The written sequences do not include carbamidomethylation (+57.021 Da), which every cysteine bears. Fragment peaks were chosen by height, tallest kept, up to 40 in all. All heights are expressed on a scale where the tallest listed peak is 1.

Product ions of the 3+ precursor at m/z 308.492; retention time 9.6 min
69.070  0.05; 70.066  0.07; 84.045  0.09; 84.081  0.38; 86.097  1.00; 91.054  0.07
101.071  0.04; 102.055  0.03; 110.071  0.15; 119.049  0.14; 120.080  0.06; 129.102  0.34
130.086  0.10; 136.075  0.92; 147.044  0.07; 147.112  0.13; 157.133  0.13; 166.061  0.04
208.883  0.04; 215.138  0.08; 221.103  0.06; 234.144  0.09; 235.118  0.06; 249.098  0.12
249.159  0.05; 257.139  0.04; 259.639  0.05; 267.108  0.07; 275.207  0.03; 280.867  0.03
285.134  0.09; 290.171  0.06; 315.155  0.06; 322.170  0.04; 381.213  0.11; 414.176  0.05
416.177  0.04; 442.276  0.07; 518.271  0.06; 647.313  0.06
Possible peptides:
  YIEHFSK, 0.99
Mods: none
Elemental formula: C44H62N10O12
Calculated mass: 922.4549 Da
Share of listed intensity explained: 78%
Protein: [Pyruvate dehydrogenase (acetyl-transferring)] kinase isozyme 2, mitochondrial (Pdk2, Q9JK42)
Position in protein: 19-25
Fragment matches: immonium E-H2O = 84.045, immonium K-NH3 = 84.081, immonium L/I = 86.097, immonium E = 102.055, immonium H = 110.071, immonium F = 120.080, y1-H2O = 129.102, y1-NH3 = 130.086, immonium Y = 136.075, y1 = 147.112, y2 = 234.144, EH-H2O internal = 249.098, a2 = 249.159, HF-CO internal = 257.139, y4(2+) = 259.639, EH internal = 267.108, HF internal = 285.134, y5-H2O(2+) = 315.155, y3 = 381.213, EHF internal = 414.176, y4 = 518.271, y5 = 647.313

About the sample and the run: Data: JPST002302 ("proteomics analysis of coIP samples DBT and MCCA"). Origin (species): Mus musculus. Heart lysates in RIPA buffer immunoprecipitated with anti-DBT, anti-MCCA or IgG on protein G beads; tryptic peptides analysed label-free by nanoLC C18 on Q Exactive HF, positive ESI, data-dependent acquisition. Conditions of this sample: genotype: wild type; treatment: IgG control pull-down. Proteins were digested with trypsin. Peptide fragmentation: HCD.